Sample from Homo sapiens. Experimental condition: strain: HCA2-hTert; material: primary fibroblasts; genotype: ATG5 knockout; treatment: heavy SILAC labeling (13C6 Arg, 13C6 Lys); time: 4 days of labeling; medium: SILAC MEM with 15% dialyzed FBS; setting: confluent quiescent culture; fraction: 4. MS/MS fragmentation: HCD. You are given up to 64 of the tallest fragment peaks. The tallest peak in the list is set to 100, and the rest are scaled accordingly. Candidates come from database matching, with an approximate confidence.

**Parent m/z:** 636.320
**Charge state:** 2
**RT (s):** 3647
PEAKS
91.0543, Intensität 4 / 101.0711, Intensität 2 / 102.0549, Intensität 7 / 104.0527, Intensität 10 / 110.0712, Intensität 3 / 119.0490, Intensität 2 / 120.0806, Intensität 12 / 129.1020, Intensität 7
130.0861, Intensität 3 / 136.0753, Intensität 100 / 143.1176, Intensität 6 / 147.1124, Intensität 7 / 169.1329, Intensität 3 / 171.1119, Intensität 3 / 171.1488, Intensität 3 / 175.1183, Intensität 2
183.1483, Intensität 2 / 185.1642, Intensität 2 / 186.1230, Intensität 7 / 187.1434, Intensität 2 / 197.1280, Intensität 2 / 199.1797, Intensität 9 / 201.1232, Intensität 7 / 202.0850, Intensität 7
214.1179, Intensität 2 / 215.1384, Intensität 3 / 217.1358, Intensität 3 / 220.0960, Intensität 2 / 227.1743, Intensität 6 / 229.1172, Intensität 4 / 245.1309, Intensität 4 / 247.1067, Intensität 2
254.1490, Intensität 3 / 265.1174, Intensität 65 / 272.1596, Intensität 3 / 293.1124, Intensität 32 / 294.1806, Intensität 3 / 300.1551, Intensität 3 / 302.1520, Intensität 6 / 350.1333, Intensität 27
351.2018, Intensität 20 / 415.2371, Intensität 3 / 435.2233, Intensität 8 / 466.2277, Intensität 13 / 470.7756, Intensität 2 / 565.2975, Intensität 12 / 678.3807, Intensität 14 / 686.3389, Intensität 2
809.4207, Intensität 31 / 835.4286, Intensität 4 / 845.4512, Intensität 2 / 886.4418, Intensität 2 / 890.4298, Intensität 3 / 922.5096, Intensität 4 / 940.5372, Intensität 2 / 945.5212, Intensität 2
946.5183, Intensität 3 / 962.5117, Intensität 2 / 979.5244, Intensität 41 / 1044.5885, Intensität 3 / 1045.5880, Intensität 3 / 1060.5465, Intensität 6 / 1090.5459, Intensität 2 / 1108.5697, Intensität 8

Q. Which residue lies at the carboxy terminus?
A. Lysine [K].

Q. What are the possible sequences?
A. YEGIMLVDGFK
Posterior probability: 99%

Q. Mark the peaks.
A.
- 147.1124: y1
- 294.1806: y2
- 351.2018: y3
- 466.2277: y4
- 565.2975: y5
- 678.3807: y6
- 809.4207: y7
- 922.5096: y8
- 979.5244: y9
- 1108.5697: y10
- 293.1124: b2
- 350.1333: b3
- 129.1020: y1-H2O
- 130.0861: y1-NH3
- 265.1174: a2
- 143.1176: internal GI-CO
- 171.1119: internal GI
- 217.1358: internal IM-CO
- 245.1309: internal IM
- 300.1551: internal EGI
- 302.1520: internal GIM
- 415.2371: internal GIML
- 102.0549: E immonium
- 104.0527: M immonium
- 120.0806: F immonium
- 136.0753: Y immonium

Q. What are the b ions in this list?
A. b2 and b3.

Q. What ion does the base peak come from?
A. What appears at m/z 136.0753 is Y immonium, namely the immonium ion of tyrosine.